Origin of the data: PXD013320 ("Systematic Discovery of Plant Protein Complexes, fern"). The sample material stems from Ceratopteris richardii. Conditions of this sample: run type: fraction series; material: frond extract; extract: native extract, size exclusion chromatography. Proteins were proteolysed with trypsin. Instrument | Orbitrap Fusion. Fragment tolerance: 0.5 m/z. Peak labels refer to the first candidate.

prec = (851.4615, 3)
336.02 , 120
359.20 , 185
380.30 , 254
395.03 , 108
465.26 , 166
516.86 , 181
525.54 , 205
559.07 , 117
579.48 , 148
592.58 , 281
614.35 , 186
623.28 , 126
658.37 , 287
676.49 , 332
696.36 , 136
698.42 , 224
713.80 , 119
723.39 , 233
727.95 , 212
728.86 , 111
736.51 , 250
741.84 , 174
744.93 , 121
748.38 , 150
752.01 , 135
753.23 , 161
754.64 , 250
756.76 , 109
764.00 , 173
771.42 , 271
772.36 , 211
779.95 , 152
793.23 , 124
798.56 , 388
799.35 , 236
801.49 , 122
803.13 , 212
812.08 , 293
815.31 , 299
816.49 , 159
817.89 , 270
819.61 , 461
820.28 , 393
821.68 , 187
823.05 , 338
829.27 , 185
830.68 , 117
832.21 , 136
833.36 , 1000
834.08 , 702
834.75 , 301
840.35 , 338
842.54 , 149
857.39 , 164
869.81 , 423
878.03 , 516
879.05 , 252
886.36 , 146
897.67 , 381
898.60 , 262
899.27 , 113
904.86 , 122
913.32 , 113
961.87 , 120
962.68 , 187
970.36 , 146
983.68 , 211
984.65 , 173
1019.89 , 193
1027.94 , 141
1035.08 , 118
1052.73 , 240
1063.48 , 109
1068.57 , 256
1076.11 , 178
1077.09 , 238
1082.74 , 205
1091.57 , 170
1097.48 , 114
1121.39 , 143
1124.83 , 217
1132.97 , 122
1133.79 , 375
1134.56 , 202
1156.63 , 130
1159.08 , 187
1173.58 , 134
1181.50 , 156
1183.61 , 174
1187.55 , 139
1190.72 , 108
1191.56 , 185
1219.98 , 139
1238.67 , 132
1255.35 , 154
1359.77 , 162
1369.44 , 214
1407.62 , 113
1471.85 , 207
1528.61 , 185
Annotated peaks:
- 614.35: y5
- 676.49: b13-H2O^2
- 696.36: b6
- 798.56: y7
- 819.61: b16-H2O^2
- 878.03: b17^2
- 897.67: y8
- 898.60: y8 isotope
- 1082.74: y10
- 1091.57: y21^2
- 1183.61: y11
First choice: LKENPNGAELSSETGQVALNVLIR (99%)
PTMs: none
Monoisotopic mass: 2551.3606 Da
Intensity explained: 15%
Source protein: Uncharacterized protein (KP509_21G072300, A0A8T2SBT5)
Precursor neutral mass: 2551.363 Da